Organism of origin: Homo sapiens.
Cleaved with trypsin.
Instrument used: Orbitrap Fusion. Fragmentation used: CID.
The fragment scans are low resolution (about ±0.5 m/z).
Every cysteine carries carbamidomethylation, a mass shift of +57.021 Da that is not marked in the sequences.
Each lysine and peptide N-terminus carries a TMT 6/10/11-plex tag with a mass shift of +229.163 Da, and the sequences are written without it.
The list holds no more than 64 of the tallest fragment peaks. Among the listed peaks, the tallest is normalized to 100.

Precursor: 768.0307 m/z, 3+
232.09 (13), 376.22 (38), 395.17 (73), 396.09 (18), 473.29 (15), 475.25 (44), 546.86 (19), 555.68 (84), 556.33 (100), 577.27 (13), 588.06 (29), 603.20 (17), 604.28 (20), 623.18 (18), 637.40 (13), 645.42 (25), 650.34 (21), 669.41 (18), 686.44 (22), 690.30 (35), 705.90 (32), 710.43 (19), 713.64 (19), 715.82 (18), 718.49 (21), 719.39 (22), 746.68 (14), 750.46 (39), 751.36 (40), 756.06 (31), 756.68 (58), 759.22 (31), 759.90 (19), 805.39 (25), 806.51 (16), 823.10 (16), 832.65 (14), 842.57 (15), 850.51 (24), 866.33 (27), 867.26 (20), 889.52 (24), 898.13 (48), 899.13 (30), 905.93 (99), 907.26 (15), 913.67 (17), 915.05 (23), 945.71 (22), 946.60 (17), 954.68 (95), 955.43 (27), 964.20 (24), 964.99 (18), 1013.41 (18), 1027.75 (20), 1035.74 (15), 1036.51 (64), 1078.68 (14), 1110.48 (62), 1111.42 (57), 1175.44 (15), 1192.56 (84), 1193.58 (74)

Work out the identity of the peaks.
y2 +GR 232.09, y3 +Y 395.17, y5 +DI 623.18, y6 +Q 751.36, y6^2+ 376.22, y7 +D 866.33, y8 +F 1013.41, y9 +P 1110.48, y9^2+ 555.68, b3 +AFE 577.27, b4 +L 690.30, b5 +D 805.39, b9 1192.56, b10^2+ +P 645.42, b14^2+ 898.13, b15^2+ +I 954.68, y9-H2O^2+ 546.86, y3 isotope 396.09, b5 isotope 806.51, b9 isotope 1193.58

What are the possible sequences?
AFELDTDGNPFDQDIYGR, probability 0.99